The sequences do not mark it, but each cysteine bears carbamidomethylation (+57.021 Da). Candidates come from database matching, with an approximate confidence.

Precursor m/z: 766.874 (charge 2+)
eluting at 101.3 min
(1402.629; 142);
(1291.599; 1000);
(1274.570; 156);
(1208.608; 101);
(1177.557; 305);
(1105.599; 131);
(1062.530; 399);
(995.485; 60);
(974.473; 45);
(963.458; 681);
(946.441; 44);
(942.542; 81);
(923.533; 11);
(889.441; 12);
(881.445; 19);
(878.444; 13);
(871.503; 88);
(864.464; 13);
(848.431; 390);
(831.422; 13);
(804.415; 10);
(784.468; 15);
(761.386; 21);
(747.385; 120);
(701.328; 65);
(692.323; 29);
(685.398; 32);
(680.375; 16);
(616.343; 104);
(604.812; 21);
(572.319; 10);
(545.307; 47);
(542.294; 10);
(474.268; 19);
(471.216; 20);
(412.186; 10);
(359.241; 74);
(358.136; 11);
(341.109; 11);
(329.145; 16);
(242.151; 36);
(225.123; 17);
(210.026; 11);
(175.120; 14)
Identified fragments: 175.120 = y1, 225.123 = b2-NH3, 242.151 = b2, 329.145 = NDV internal, 358.136 = QND internal, 359.241 = y3, 471.216 = b4, 474.268 = y4, 545.307 = y5, 616.343 = y6, 701.328 = y13-H2O 2+, 747.385 = y7, 848.431 = y8, 946.441 = y9-NH3, 963.458 = y9, 1062.530 = y10, 1177.557 = y11, 1274.570 = y12-NH3, 1291.599 = y12, 1402.629 = y13-NH3
Assignment: IQNDVDTMAADALR, very strong
Molecular formula: C62H105N19O24S | Intensity explained: 82% | Bonds covered: 11 of 13 | From protein: P-type Ca(2+) transporter (BN1205_025160, B6KJD0) | Taxon: Toxoplasma gondii | Precursor neutral mass: 1531.733 Da | Stretches of unproven order: I1-Q2, A12-L13

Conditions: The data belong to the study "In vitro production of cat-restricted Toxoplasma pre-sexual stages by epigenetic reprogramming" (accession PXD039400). The study covers Homo sapiens and Toxoplasma gondii RH. The proteins underwent trypsin digestion. Recorded on Q Exactive HF.